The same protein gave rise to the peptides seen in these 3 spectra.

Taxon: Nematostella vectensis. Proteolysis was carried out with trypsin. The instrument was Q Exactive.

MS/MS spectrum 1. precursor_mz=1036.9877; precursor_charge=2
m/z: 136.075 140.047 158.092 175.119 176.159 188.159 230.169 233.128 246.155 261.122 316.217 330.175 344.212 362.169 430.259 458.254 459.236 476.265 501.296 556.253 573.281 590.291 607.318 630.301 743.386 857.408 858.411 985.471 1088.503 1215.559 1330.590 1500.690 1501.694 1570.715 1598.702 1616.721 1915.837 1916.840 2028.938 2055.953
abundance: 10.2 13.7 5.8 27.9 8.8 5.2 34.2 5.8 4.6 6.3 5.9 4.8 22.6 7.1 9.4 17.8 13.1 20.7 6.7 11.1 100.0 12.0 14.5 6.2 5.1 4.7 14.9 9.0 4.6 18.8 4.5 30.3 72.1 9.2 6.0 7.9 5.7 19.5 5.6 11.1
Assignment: (+229.16)-NNDGIDTEQSYPYTAR (0.99)
Interpreted peaks: 175.119 (y1); 246.155 (y2); 607.318 (y5); 857.408 (y7); 985.471 (y8); 1215.559 (y10); 1330.590 (y11); 1500.690 (y13); 344.212 (b1); 458.254 (b2); 573.281 (b3); 630.301 (b4); 743.386 (b5); 858.411 (b6); 1088.503 (b8); 158.092 (y1-NH3); 330.175 (y3-NH3); 590.291 (y5-NH3); 1598.702 (y14-NH3); 556.253 (b3-NH3); 316.217 (a1); 430.259 (a2); 233.128 (internal-YP-CO); 261.122 (internal-YP); 362.169 (internal-PYT); 136.075 (immonium Y); 230.169 (whole tag)

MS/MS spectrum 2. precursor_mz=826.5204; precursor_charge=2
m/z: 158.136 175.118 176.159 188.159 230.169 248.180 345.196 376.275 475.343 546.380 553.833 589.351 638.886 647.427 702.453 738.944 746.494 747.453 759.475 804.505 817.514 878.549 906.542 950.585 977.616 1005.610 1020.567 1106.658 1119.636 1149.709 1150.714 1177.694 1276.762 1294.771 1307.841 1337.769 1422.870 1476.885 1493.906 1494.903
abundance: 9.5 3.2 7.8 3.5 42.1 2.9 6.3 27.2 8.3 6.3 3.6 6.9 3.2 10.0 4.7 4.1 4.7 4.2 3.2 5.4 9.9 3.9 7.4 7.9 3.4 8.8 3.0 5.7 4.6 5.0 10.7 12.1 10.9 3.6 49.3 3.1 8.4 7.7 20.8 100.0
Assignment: (+229.16)-DK(+229.16)GFVTAVK(+229.16) (0.99)
Interpreted peaks: 376.275 (y1); 475.343 (y2); 546.380 (y3); 647.427 (y4); 746.494 (y5); 950.585 (y7); 1307.841 (y8); 345.196 (b1); 702.453 (b2); 759.475 (b3); 906.542 (b4); 1005.610 (b5); 1106.658 (b6); 553.833 (b6²⁺); 1177.694 (b7); 589.351 (b7²⁺); 1276.762 (b8); 638.886 (b8²⁺); 878.549 (a4); 977.616 (a5); 817.514 (precursor-H2O²⁺); 230.169 (whole tag)

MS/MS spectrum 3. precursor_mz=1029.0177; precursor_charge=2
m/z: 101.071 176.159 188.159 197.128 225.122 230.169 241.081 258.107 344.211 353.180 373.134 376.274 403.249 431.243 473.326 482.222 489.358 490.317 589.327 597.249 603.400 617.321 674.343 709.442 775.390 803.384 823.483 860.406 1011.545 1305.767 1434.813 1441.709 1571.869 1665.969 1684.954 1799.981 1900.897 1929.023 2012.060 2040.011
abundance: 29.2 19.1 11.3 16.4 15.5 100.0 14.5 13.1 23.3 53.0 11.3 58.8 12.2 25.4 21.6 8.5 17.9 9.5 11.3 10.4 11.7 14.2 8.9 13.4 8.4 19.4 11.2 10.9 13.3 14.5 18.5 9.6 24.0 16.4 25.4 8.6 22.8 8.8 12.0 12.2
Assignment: (+229.16)-NSWGEGWGMNGYIK(+229.16) (0.99)
Interpreted peaks: 376.274 (y1); 489.358 (y2); 709.442 (y4); 823.483 (y5); 1011.545 (y7); 344.211 (b1); 431.243 (b2); 617.321 (b3); 674.343 (b4); 803.384 (b5); 860.406 (b6); 403.249 (a2); 589.327 (a3); 775.390 (a5); 230.169 (whole tag)

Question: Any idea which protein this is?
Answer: Cathepsin L (NEMVEDRAFT_v1g180651, A7RPY5).

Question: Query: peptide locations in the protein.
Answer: DKGFVTAVK (117-125), NNDGIDTEQSYPYTAR (187-202), NSWGEGWGMNGYIK (292-305).

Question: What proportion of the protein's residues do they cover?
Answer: That is 39 of 325 residues, so 12%.